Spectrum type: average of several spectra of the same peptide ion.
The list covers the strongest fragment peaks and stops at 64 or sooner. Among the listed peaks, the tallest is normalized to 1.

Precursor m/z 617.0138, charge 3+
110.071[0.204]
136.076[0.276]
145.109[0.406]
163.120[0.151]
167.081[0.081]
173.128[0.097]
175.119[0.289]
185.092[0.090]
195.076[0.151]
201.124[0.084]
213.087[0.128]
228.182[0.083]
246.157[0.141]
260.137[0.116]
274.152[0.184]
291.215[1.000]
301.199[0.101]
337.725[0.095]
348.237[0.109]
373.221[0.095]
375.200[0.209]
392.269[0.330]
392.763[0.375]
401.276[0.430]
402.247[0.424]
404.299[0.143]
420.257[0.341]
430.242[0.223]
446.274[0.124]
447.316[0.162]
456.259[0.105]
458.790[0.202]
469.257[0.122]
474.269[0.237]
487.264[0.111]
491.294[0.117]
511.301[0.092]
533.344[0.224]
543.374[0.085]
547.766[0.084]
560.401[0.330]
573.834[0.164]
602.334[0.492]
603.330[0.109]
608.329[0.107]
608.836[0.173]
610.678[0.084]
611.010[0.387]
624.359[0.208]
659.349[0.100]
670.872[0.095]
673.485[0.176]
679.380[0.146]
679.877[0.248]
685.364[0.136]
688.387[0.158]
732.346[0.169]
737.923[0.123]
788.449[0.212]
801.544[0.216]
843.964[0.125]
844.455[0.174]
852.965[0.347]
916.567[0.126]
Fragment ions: y1+ +R = 175.119 | y2+ +K[iTRAQ4plex] = 447.316 | y3+ +L = 560.401 | y4+ +I = 673.485 | y5+ +Q = 801.544 | y5++ = 401.276 | y6+ +D = 916.567 | y6++ = 458.790 | y8++ +TE = 573.834 | y9++ +T = 624.359 | y10++ +Q = 688.387 | y11++ +V = 737.923 | y12++ +T = 788.449 | b1+ +[iTRAQ4plex]-E = 274.152 | b2+ +T = 375.200 | b3+ +V = 474.269 | y3-NH3+ = 543.374 | y5-NH3++ = 392.763 | y10-H2O++ = 679.380 | y10-NH3++ = 679.877 | b3-H2O+ = 456.259 | b5-H2O+ = 685.364 | a1+ = 246.157 | a3+ = 446.274 | parent-H2O+++ = 611.010 | int(TV-CO) = 173.128 | int(TV) = 201.124 | tag ion = 145.109
Possible sequences:
  [iTRAQ4plex]-ETVQTTEDQILK[iTRAQ4plex]R - secure
Cleavages seen: 11 of 12
Residues the ladder does not order: T6-E7

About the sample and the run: Biological source: Plasmodium falciparum. Fragmentation: HCD.